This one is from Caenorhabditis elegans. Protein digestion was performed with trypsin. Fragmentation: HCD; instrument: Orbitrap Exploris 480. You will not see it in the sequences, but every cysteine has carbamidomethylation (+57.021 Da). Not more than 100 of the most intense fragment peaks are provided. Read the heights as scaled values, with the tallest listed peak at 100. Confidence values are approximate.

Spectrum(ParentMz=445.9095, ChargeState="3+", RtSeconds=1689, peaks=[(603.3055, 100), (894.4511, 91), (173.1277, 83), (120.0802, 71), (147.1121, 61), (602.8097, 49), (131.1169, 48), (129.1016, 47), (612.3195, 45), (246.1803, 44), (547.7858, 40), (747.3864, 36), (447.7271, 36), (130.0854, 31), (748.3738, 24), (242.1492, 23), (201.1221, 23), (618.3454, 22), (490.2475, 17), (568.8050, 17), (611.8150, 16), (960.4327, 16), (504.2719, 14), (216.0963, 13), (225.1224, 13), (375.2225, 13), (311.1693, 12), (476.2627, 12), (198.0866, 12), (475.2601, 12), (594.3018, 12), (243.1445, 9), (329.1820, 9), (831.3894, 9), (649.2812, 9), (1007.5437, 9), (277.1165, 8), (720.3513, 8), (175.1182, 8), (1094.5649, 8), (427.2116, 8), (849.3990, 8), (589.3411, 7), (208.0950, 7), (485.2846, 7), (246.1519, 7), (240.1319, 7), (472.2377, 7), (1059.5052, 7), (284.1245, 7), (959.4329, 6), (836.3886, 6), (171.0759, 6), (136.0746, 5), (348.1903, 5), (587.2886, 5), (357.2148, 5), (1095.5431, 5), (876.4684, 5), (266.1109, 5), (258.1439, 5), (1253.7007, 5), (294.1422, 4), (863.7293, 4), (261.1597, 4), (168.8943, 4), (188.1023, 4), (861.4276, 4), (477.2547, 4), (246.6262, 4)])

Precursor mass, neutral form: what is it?
From (m/z − 1.00728) × 3 we get 1334.707 Da.

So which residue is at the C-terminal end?
Lysine [K].

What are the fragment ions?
[(147.1121, "y1 +K"), (246.1803, "y2 +V"), (375.2225, "y3 +E"), (490.2475, "y4 +D"), (618.3454, "y5 +K"), (747.3864, "y6 +E"), (894.4511, "y7 +F"), (447.7271, "y7(2+)"), (1007.5437, "y8 +I"), (504.2719, "y8(2+)"), (1094.5649, "y9 +S"), (547.7858, "y9(2+)"), (611.8150, "y10(2+) +Q"), (242.1492, "b2 +IQ"), (329.1820, "b3 +S"), (589.3411, "b5 +IF"), (129.1016, "y1-H2O"), (130.0854, "y1-NH3"), (357.2148, "y3-H2O"), (472.2377, "y4-H2O"), (602.8097, "y10-H2O(2+)"), (603.3055, "y10-NH3(2+)"), (225.1224, "b2-NH3"), (311.1693, "b3-H2O"), (173.1277, "int(SI-CO)"), (188.1023, "int(QS-CO)"), (198.0866, "int(QS-H2O)"), (201.1221, "int(SI)"), (216.0963, "int(QS)"), (240.1319, "int(EK-H2O)"), (258.1439, "int(EK)"), (261.1597, "int(IF)"), (277.1165, "int(FE)"), (348.1903, "int(SIF)"), (120.0802, "immonium F")]

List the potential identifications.
IQSIFEKDEVK
Match probability: 99%

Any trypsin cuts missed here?
It contains 1, located after K7.

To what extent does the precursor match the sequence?
Since the calculated m/z is 445.9100, the error works out to -1.1 ppm.

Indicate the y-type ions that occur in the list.
y1, y2, y3, y4, y5, y6, y7, y8, y9 and y10.